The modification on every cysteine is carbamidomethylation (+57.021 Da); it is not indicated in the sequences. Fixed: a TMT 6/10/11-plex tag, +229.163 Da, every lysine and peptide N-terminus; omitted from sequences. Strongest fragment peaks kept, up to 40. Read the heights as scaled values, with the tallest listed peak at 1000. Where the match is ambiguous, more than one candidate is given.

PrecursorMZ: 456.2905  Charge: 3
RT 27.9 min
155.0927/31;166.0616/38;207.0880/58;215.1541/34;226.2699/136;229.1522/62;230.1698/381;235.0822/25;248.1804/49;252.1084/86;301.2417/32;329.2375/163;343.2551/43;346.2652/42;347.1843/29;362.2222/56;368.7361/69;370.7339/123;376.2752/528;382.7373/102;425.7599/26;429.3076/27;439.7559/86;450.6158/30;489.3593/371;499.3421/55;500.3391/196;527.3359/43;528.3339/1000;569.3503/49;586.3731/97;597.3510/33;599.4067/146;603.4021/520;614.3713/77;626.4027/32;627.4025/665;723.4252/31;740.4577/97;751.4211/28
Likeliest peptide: VQAVHNLK (prob. 99%)
PTMs: only the fixed ones
Elemental formula: C56[13C]8H109N15[15N]2O15
Theoretical neutral mass: 1365.8498 Da
Bonds covered: 6 of 7
Protein: Tetratricopeptide repeat protein 28 (TTC28, Q96AY4)
Precursor neutral mass: 1365.850 Da
Residues the ladder does not order: Q2-A3
Ions assigned:
528.3339  b3
627.4025  b4
376.2752  y1
603.4021  y3
230.1698  intact tag
489.3593  y2
500.3391  a3
329.2375  b1
599.4067  a4
370.7339  y4^2
382.7373  b5^2
586.3731  y3-NH3
740.4577  y4
252.1084  internal HN
439.7559  b6^2
362.2222  y4-NH3^2
301.2417  a1
450.6158  precursor-NH3^3

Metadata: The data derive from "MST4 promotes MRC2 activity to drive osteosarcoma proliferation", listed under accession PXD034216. Sample from Homo sapiens. Conditions of this sample: strain: SaOS-2; material: osteosarcoma cells; tmt mix: MST4 overexpression and empty vector control, three replicates each. Peptides were generated by digestion with trypsin. The mass spectrometer used was Orbitrap Fusion, with HCD as the fragmentation method.